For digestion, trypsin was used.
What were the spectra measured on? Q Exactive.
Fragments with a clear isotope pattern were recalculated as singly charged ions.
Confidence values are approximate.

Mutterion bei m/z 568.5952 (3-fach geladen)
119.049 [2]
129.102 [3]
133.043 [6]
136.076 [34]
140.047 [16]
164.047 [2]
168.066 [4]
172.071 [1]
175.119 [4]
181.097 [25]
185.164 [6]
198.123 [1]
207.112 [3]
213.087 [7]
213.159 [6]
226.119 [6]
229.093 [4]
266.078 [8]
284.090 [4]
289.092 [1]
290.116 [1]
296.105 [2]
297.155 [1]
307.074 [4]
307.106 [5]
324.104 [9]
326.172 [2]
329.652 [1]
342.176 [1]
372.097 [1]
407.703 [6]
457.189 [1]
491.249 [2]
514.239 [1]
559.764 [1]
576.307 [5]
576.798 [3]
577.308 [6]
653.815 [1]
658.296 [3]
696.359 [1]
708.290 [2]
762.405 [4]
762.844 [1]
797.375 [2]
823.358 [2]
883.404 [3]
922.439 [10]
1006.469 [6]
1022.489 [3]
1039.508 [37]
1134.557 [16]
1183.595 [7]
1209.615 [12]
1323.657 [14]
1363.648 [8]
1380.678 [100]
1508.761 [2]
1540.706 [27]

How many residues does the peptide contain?
A total of 14 residues.

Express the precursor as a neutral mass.
Taking the proton mass 1.00728 off the m/z and then multiplying by 3 gives 1702.764 Da.

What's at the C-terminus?
Arginine, symbol R.

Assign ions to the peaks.
1380.68 is y(12), 1039.51 is y(8), 136.08 is immonium Y, 1540.71 is y(13), 1323.66 is y(11), 1209.62 is y(10), 324.10 is b(2), 1363.65 is y(12)-17, 407.70 is y(6)^2+, 133.04 is immonium C(cam), 226.12 is int(PQ), 229.09 is int(GNG), 175.12 is y(1), 1022.49 is y(8)-17, 576.80 is y(9)^2+, 797.38 is y(6)-17, 296.11 is a(2), 491.25 is y(3), 198.12 is int(PQ-28), 514.24 is y(13)^3+, 342.18 is int(GNGI), 653.82 is y(11)-17^2+, 172.07 is int(GN)

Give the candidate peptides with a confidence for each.
YC(+57.02)GNGIPQPPEC(+57.02)RR
P(correct): 99%